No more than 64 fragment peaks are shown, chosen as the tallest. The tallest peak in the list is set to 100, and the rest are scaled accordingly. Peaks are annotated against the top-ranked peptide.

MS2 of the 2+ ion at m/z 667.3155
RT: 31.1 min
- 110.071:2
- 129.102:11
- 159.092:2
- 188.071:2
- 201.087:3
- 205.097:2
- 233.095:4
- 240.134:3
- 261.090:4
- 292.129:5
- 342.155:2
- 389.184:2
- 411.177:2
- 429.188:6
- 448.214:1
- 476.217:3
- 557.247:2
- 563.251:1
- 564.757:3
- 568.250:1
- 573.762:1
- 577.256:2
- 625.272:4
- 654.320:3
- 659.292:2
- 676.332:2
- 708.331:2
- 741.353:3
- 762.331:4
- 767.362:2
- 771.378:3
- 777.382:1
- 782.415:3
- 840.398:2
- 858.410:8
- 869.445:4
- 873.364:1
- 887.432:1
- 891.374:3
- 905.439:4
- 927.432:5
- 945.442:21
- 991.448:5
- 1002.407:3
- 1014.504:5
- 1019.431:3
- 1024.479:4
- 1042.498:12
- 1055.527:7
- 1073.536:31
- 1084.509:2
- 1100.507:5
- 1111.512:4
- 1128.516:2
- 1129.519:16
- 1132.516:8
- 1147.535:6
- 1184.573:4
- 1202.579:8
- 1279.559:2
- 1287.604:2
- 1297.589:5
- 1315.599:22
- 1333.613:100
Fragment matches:
205.097: y1 +W
292.129: y2 +S
429.188: y3 +H
557.247: y4 +Q
771.378: y6 +LT
858.410: y7 +S
945.442: y8 +S
1073.536: y9 +K
1202.579: y10 +E
261.090: b2 +ME
389.184: b3 +K
476.217: b4 +S
563.251: b5 +S
676.332: b6 +L
777.382: b7 +T
905.439: b8 +Q
1042.498: b9 +H
411.177: y3-H2O
840.398: y7-H2O
927.432: y8-H2O
1055.527: y9-H2O
1184.573: y10-H2O
887.432: b8-H2O
1024.479: b9-H2O
1111.512: b10-H2O
233.095: a2
1014.504: a9
1333.613: precursor
110.071: imm(H)
159.092: imm(W)
Sequence: MEKSSLTQHSW (very strong, 99%)
Modified residues: none | Error: +2.4 ppm | Explained intensity: 65% | Bonds covered: 10 of 10 | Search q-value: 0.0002 | Protein match: Telomeric repeat-binding factor 2-interacting protein 1 (TERF2IP, Q9NYB0) | Protein positions: 167-177 | Organism: Homo sapiens | Measured neutral mass: 1332.616 Da | Order taken from the database: none

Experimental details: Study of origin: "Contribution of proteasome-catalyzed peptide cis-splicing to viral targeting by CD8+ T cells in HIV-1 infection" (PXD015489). Biological source: Homo sapiens. No protease was used to prepare these peptides. Recorded on Orbitrap Fusion Lumos.